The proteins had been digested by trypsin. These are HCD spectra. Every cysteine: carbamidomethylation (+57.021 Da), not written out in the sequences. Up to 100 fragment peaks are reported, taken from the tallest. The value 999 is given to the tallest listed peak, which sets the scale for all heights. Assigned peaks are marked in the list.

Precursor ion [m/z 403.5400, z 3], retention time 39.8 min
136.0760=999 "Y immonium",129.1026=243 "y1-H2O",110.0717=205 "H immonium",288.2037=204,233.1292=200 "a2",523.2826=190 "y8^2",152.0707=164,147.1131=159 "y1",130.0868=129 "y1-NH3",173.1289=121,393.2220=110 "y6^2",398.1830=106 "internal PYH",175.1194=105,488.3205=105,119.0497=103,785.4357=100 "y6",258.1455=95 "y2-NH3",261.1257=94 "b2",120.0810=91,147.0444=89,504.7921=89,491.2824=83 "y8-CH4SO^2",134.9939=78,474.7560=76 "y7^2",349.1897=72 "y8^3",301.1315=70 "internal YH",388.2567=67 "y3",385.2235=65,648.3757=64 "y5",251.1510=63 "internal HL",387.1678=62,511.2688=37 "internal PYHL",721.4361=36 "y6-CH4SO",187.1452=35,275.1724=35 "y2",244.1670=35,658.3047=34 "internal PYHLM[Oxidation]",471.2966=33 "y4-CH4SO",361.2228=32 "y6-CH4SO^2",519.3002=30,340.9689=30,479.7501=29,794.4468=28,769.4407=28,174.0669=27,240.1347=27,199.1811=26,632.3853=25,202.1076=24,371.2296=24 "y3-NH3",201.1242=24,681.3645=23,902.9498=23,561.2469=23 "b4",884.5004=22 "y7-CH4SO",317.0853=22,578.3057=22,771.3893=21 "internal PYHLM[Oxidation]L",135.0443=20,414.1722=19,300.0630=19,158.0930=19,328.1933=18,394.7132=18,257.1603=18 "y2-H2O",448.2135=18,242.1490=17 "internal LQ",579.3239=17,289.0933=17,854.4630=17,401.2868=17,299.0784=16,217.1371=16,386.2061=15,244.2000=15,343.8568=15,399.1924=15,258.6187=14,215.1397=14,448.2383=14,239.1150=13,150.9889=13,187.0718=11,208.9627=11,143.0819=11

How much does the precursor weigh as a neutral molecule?
M = (m/z − 1.00728) × 3 = 1207.598 Da.

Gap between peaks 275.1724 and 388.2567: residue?
The interval measures 113.0843 and matches leucine or isoleucine (L/I), residue mass 113.0841.

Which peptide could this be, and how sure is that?
YPYHLM[Oxidation]LQK - 0.90